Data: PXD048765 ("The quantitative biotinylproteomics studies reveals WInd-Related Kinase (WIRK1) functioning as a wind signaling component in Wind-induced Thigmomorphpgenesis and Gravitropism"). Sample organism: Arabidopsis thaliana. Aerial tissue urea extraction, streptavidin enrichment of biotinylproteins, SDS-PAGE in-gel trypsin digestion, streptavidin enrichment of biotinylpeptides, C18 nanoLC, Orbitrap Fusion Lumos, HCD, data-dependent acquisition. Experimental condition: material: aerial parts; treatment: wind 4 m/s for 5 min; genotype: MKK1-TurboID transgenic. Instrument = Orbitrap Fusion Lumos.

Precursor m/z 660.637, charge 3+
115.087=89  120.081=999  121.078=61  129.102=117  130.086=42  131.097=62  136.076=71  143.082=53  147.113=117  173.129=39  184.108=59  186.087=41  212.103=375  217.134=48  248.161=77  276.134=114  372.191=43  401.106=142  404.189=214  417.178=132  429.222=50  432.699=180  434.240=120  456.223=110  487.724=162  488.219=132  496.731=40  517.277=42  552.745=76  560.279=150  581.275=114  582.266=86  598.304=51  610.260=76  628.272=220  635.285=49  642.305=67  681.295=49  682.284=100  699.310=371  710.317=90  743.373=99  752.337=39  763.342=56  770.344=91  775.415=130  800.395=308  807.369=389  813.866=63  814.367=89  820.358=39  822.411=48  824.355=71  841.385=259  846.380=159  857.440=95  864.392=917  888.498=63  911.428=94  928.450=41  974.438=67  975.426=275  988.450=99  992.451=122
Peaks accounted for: 115.087 a2; 120.081 immonium F; 129.102 y1-H2O; 130.086 y1-NH3; 143.082 b2; 147.113 y1; 184.108 internal PN-CO; 186.087 internal QG; 212.103 internal PN; 248.161 y2; 276.134 internal FQ; 372.191 y6-CH4SO++; 404.189 y6++; 417.178 internal PFGD; 432.699 y7++; 434.240 y3; 456.223 internal PNPF; 487.724 y8-H2O++; 488.219 y8-NH3++; 496.731 y8++; 517.277 y4-CH4SO; 581.275 y4; 598.304 b6; 628.272 internal PNPFGD; 635.285 internal PFGDAF; 710.317 y5; 743.373 y6-CH4SO; 752.337 b8-H2O; 770.344 b8; 800.395 y7-CH4SO; 807.369 y6; 813.866 y14++; 814.367 y14++ isotope; 824.355 b9-NH3; 841.385 b9; 846.380 y7-H2O; 864.392 y7; 928.450 y8-CH4SO; 974.438 y8-H2O; 975.426 y8-NH3; 988.450 b10; 992.451 y8
What it could be:
* AAPNPFGDAFQGPEM[+15.9949]WTK (99%)
Elemental formula: C90H126N22O27S; Theoretical neutral mass: 1978.8883 Da; Cleavages seen: 13 of 17; Residues the ladder does not order: P3-N4, P5-F6, G7-D8